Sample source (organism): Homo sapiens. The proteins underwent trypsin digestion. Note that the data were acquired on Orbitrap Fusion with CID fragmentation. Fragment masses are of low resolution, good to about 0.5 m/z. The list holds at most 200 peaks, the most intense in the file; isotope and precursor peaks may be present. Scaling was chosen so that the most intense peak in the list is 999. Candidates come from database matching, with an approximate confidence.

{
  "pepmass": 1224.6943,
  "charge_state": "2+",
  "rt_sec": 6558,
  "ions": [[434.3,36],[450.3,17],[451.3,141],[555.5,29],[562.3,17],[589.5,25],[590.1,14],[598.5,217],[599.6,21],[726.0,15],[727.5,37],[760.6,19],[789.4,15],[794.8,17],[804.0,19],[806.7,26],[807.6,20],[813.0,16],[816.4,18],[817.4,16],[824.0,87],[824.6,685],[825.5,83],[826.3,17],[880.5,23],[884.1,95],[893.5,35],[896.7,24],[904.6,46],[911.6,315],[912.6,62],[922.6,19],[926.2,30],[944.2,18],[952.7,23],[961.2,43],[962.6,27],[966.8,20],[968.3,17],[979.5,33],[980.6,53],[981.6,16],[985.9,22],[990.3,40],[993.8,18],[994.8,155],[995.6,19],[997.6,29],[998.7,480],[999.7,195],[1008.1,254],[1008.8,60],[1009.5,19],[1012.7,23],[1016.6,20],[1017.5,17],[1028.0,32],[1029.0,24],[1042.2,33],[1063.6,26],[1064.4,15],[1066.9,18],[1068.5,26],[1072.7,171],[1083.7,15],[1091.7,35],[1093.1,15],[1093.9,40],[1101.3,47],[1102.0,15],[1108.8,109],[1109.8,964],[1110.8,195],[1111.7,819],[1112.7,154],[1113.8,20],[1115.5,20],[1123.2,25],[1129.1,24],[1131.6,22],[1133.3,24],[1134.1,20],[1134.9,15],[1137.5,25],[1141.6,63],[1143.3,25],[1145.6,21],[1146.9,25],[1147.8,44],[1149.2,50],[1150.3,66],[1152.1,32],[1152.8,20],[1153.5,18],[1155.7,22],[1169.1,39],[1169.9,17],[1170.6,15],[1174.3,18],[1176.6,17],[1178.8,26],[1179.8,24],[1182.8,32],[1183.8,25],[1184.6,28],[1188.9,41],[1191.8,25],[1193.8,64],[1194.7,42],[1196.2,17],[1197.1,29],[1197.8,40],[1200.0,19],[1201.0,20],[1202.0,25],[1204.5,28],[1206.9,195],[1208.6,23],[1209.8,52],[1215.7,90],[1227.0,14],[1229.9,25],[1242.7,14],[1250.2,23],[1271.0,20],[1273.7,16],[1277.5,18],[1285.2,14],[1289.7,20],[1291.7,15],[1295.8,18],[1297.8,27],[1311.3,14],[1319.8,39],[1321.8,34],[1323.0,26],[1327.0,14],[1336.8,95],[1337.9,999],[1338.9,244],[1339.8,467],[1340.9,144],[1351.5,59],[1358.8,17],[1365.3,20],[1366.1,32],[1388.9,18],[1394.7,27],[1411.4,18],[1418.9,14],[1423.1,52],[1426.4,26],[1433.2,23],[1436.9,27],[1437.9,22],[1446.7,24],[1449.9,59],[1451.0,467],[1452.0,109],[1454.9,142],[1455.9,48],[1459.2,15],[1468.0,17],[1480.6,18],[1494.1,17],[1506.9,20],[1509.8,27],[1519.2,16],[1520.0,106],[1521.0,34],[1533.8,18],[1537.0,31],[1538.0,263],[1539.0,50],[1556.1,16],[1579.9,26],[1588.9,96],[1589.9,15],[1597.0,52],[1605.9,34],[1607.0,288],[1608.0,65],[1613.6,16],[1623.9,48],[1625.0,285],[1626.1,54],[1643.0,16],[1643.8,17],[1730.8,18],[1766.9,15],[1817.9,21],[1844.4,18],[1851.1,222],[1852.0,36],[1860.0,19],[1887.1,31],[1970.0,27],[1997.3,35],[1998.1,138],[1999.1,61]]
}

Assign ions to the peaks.
451.3 is y1 +K(+304.21), 598.5 is y2 +F, 727.5 is y3 +E, 824.6 is y4 +P, 911.6 is y5 +S, 998.7 is y6 +S, 1111.7 is y7 +I, 1339.8 is y9 +ID, 1454.9 is y10 +D, 1887.1 is y11 +K(+304.21), 1008.1 is y13^2 +GA, 434.3 is b1 +(+304.21)-E, 994.8 is b4 +GAK(+304.21), 1109.8 is b5 +D, 1337.9 is b7 +ID, 1451.0 is b8 +I, 1538.0 is b9 +S, 1625.0 is b10 +S, 1851.1 is b12 +PE, 1998.1 is b13 +F, 806.7 is y4-H2O, 1209.8 is y8-NH3, 1321.8 is y9-H2O, 1436.9 is y10-H2O, 1997.3 is y13-H2O, 1091.7 is b5-H2O, 1319.8 is b7-H2O, 1520.0 is b9-H2O, 1607.0 is b10-H2O, 966.8 is a4, 1597.0 is a10, 1215.7 is p-H2O^2, 599.6 is y2 iso1, 825.5 is y4 iso1, 912.6 is y5 iso1, 995.6 is b4 iso1, 999.7 is y6 iso1, 1110.8 is b5 iso1, 1112.7 is y7 iso1, 1323.0 is y9-H2O iso1, 1338.9 is b7 iso1, 1340.9 is y9 iso1, 1452.0 is b8 iso1, 1455.9 is y10 iso1, 1539.0 is b9 iso1, 1626.1 is b10 iso1, 1852.0 is b12 iso1, 1999.1 is b13 iso1

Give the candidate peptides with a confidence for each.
{"(+304.21)-EGAK(+304.21)DIDISSPEFK(+304.21)": "very high"}

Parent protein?
Neuroblast differentiation-associated protein AHNAK (AHNAK, Q09666), residues 168 to 181.

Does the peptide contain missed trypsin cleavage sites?
Missed after K4; count 1.

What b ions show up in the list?
b1, b4, b5, b7, b8, b9, b10, b12 and b13.